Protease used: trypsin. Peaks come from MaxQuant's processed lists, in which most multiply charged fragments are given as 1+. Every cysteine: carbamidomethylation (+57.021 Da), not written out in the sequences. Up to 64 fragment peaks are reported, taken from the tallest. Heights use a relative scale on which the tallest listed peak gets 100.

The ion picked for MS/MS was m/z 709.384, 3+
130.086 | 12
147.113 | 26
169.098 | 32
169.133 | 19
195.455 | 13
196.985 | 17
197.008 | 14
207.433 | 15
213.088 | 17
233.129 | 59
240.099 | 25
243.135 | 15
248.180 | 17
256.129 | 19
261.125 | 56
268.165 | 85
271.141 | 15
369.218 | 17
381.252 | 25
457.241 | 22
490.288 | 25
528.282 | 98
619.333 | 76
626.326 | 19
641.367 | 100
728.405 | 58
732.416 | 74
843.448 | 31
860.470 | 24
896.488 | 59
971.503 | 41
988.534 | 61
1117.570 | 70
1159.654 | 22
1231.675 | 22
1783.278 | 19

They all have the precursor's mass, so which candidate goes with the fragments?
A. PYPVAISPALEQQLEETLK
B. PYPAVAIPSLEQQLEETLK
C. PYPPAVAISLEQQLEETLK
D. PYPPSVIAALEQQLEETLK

A fits best.

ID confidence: very strong
Labelled peaks: 147.113 = y1, 490.288 = y4, 619.333 = y5, 732.416 = y6, 860.470 = y7, 988.534 = y8, 1117.570 = y9, 261.125 = b2, 457.241 = b4, 528.282 = b5, 641.367 = b6, 728.405 = b7, 896.488 = b9, 130.086 = y1-NH3, 843.448 = y7-NH3, 971.503 = y8-NH3, 233.129 = a2, 169.098 = int PA, 243.135 = int LE, 256.129 = int SPA, 268.165 = int PVA, 381.252 = int PVAI